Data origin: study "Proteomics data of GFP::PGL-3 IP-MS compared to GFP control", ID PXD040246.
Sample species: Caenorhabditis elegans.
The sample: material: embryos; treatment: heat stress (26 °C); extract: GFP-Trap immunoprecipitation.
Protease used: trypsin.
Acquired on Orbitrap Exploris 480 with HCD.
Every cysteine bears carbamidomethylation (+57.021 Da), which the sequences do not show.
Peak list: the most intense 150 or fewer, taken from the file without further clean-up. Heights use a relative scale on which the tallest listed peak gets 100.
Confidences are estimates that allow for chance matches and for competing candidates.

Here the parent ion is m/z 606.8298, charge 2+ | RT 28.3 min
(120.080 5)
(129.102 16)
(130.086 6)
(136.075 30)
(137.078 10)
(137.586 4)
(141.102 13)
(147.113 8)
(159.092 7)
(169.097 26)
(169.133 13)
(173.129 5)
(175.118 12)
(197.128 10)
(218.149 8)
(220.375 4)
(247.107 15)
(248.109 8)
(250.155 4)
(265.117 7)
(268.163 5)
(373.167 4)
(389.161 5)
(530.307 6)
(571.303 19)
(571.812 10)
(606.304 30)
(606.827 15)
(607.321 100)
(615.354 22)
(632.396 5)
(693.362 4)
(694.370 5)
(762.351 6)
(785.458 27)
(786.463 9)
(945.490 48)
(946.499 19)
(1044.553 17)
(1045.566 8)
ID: APVCGIAAQAVR
Match confidence: 99%
Precursor mass error: +0.5 ppm; Explained intensity: 46%; Cleavages seen: 6 of 11; From protein: Regulator of G-protein signaling rgs-7 (rgs-7, Q8WQC0); Position in protein: 56-67; Species: Caenorhabditis elegans; Order taken from the database: G5-I6, A7-V11
What each peak is:
945.49: y9
785.46: y8
169.10: b2
615.35: y6
946.50: y9 13C
571.30: y11++
1044.55: y10
606.83: prec++
141.10: a2
169.13: int(PV-CO)
175.12: y1
197.13: int(PV)
786.46: y8 13C
1045.57: y10 13C
268.16: b3
250.16: b3-H2O